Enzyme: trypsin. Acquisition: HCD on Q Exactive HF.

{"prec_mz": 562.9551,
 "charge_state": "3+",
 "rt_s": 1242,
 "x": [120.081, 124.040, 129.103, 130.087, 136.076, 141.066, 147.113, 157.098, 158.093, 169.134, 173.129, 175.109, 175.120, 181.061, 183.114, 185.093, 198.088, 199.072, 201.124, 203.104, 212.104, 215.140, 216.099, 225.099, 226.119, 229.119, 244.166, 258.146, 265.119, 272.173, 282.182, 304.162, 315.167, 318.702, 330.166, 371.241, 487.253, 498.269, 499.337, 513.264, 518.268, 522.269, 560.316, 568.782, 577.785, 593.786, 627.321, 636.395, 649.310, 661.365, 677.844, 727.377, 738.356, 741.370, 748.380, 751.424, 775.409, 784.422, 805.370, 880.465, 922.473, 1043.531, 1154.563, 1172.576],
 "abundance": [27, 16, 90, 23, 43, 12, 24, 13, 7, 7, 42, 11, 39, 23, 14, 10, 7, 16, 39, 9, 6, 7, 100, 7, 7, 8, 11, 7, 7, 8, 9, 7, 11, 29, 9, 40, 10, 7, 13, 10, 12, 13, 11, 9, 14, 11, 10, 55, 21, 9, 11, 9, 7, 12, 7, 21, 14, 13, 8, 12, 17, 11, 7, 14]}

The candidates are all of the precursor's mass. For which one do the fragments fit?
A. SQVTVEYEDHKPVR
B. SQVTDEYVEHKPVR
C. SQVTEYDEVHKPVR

Answer: A (SQVTVEYEDHKPVR).

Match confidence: 0.99
Ions assigned:
ion	m/z
y1 +R	175.120
y3 +PV	371.241
y4 +K	499.337
y5 +H	636.395
y5^2	318.702
y6 +D	751.424
y7 +E	880.465
y8 +Y	1043.531
y8^2	522.269
y9 +E	1172.576
b2 +SQ	216.099
b3 +V	315.167
y1-NH3	158.093
y8-H2O^2	513.264
y9-H2O	1154.563
y9-H2O^2	577.785
y10-H2O^2	627.321
y11-H2O^2	677.844
y12-H2O^2	727.377
b2-H2O	198.088
b2-NH3	199.072
internal VT-CO	173.129
internal VT-H2O	183.114
internal VT	201.124
internal VE	229.119
internal TVE	330.166
imm Y	136.076